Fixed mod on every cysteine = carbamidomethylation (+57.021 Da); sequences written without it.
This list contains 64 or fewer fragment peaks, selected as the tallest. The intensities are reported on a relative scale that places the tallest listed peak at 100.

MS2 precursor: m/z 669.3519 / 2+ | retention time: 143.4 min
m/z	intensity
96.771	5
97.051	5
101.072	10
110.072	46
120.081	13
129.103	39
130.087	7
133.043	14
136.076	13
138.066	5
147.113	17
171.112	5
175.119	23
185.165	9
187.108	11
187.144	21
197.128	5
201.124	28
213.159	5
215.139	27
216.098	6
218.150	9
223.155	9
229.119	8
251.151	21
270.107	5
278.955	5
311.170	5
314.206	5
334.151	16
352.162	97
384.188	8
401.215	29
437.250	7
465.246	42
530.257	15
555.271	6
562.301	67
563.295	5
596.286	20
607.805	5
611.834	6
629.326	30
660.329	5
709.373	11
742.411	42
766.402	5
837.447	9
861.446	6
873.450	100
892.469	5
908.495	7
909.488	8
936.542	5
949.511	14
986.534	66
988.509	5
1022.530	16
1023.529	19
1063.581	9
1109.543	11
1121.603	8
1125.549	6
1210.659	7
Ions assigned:
y1: 175.119
y3: 401.215
y4: 530.257
y5: 629.326
y6: 742.411
y7: 873.450
y8: 986.534
y9 2+: 562.301
y10 2+: 611.834
b3: 352.162
b4: 465.246
b5: 596.286
b6: 709.373
y3-NH3: 384.188
b3-H2O: 334.151
a2: 187.108
a4: 437.250
int(IV-CO): 185.165
int(VE-CO): 201.124
int(IV): 213.159
int(HL-CO): 223.155
int(VE): 229.119
int(HL): 251.151
imm H: 110.072
Call: DVHLMIVEPER, 99%
Molecular formula: C58H96N16O18S
Error: +6.2 ppm
Cleavage: one end was not made by the enzyme

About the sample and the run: Conditions of this sample: organism: Synechococcus; treatment: cyanophage infection. Proteolysis was carried out with trypsin. The mass spectrometer used was Q Exactive, with HCD as the fragmentation method.